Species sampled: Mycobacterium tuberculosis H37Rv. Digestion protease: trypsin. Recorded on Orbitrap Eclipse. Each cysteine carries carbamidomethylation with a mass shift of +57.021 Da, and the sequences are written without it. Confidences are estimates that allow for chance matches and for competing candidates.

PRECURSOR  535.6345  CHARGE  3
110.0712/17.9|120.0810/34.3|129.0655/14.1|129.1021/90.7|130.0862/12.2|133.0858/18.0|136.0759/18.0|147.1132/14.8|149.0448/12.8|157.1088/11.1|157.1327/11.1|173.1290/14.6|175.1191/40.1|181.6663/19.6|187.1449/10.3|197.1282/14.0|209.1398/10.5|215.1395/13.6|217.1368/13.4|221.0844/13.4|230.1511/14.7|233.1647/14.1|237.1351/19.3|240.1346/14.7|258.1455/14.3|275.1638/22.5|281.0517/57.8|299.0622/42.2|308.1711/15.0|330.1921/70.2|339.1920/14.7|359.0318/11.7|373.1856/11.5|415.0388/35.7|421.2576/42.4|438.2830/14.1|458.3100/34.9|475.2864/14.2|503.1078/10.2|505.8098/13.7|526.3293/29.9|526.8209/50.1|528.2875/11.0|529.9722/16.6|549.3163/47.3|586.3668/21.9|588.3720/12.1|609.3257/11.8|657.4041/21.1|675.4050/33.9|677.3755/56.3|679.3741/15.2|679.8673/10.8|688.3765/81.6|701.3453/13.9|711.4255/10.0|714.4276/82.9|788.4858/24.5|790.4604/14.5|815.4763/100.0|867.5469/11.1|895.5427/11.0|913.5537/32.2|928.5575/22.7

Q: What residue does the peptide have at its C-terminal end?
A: Lysine, K.

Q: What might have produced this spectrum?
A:
  TKSDQEKLSLSIQK: very high, 99%

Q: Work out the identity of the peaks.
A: [(129.1021, "y1-18"), (130.0862, "y1-17"), (147.1132, "y1"), (230.1511, "b2"), (258.1455, "y2-17"), (475.2864, "y4"), (588.3720, "y5"), (609.3257, "b11^2"), (657.4041, "y6-18"), (675.4050, "y6"), (679.3741, "y12-18^2"), (679.8673, "y12-17^2"), (688.3765, "y12^2"), (788.4858, "y7")]